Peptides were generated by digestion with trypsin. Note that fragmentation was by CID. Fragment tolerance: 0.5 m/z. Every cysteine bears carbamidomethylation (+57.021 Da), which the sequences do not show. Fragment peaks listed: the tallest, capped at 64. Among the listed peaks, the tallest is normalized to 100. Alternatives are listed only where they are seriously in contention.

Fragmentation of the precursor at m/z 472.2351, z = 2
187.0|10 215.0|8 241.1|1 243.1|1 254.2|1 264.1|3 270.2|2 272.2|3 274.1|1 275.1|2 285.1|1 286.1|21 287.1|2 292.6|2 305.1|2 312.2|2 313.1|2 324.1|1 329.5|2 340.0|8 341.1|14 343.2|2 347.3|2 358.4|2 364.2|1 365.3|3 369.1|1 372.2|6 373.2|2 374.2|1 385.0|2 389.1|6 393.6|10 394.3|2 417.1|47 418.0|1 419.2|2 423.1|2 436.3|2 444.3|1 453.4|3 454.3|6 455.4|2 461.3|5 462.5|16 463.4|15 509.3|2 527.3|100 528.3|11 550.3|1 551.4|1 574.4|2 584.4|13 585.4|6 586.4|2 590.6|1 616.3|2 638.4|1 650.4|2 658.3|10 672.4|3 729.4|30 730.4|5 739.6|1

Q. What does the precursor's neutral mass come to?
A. Subtract 1.00728 from the m/z and multiply the result by 2: 942.456 Da.

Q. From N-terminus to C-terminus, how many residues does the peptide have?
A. Length: 9 residues.

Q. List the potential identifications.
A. DVAMPGTPR
Est. probability: 98%
Alternatives: none close

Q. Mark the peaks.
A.
- a2, 187.0
- b2, 215.0
- y2, 272.2
- b3, 286.1
- y7++, 365.3
- y3, 373.2
- a4, 389.1
- b4, 417.1
- b4 13C, 418.0
- y5-H2O, 509.3
- y5, 527.3
- y5 13C, 528.3
- y6, 658.3
- b7, 672.4
- y7, 729.4
- y7 13C, 730.4

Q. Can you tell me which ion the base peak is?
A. At m/z 527.3: y5, corresponding to the last 5 residues (PGTPR), charge 1+.

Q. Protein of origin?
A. Organic hydroperoxide resistance protein OhrA (ohrA, O34762), residues 30 to 38.

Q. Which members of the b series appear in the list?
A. b2, b3, b4 and b7.

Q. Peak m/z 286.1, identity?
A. The signal at m/z 286.1 corresponds to b3, namely the first 3 residues (DVA), charge 1+.